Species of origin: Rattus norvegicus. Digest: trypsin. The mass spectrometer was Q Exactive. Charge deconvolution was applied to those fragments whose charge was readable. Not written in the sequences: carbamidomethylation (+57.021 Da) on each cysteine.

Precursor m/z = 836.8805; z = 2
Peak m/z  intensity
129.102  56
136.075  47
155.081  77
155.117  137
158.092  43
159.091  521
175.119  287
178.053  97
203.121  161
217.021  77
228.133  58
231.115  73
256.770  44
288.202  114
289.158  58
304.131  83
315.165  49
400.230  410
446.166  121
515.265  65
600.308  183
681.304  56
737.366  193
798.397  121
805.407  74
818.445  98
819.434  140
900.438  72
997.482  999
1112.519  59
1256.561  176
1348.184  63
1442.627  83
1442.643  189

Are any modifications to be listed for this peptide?
None.

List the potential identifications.
VMWGSDPYHAEPQR [99%]

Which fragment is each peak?
136.075	imm. Y
158.092	y1-NH3
159.091	imm. W
175.119	y1
203.121	a2
231.115	b2
400.230	y3
446.166	internal WGSD
600.308	y5
737.366	y6
900.438	y7
997.482	y8
1112.519	y9
1256.561	y11
1442.643	y12

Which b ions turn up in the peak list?
b2.

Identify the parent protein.
Proline-rich coiled-coil 2C (Prrc2c, A0ABK0LXS5), residues 797 to 810 (not unique: other genes encoding it, 1).

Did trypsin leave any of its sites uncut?
Missed cleavages: none.